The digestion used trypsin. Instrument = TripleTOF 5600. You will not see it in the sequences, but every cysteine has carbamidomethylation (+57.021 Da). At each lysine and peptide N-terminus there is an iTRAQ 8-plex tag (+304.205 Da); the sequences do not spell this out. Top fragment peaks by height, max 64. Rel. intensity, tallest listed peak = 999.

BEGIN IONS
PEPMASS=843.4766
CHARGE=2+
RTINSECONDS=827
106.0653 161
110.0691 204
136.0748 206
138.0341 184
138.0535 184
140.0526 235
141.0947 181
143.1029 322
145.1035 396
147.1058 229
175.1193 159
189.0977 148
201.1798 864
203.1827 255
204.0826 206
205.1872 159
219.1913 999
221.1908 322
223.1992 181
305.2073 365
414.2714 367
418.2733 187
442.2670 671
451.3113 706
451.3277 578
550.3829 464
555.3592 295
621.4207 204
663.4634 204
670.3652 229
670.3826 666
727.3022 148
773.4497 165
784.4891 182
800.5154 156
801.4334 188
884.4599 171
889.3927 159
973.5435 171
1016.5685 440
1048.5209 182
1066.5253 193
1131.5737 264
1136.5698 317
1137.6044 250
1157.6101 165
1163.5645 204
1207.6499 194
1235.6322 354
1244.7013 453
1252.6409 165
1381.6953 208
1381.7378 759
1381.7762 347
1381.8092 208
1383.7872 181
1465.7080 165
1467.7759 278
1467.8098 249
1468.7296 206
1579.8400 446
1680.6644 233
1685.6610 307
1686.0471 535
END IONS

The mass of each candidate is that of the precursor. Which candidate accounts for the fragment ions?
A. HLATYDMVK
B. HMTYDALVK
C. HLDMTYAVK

Option: C; peptide: HLDMTYAVK. b and y ions that find a matching peak: 7 for A, 7 for B and 12 for C.

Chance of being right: 99%
Interpreted peaks: 110.0691 imm H, 136.0748 imm Y, 414.2714 a1, 442.2670 b1, 451.3113 y1, 550.3829 y2, 555.3592 b2, 621.4207 y3, 670.3826 b3, 784.4891 y4, 801.4334 b4, 884.4599 b5-H2O, 1016.5685 y6, 1136.5698 b7, 1235.6322 b8, 1244.7013 y8